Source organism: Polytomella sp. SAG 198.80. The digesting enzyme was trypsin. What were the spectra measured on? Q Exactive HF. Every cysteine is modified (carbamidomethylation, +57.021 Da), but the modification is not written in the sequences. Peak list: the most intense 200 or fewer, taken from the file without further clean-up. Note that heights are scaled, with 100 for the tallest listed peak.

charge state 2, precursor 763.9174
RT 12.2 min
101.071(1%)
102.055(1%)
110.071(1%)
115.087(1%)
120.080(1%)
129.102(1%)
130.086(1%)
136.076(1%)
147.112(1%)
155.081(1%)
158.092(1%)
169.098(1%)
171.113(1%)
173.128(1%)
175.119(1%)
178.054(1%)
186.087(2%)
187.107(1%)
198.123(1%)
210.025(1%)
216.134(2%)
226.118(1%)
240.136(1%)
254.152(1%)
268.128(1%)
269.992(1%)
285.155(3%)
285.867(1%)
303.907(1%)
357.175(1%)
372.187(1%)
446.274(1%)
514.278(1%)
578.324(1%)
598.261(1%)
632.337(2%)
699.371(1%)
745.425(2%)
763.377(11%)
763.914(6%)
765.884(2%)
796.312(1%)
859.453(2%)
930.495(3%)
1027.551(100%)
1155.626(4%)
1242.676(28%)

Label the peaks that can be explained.
* 175.119 = y1
* 446.274 = y4
* 632.337 = y6
* 745.425 = y7
* 859.453 = y8
* 930.495 = y9
* 1027.551 = y10
* 514.278 = y10++
* 578.324 = y11++
* 1242.676 = y12
* 186.087 = b2
* 285.155 = b3
* 372.187 = b4
* 268.128 = b3-NH3
* 158.092 = a2
* 763.914 = p++
* 169.098 = internal-PA
* 171.113 = internal-AV
* 187.107 = internal-VS
* 198.123 = internal-SK-H2O
* 216.134 = internal-SK
* 357.175 = internal-GEAV
* 102.055 = immonium E

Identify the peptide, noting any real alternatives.
NAVSKPANLGEAVTR (confidence 0.99)

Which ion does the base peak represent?
m/z 1027.551, ion y10, the last 10 residues (PANLGEAVTR), charge 1+.

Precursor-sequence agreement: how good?
The mass error is -0.7 ppm, as the calculated m/z is 763.9179.

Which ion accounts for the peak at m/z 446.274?
m/z 446.274: y4, the last 4 residues (AVTR), charge 1+.

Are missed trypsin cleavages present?
None were missed.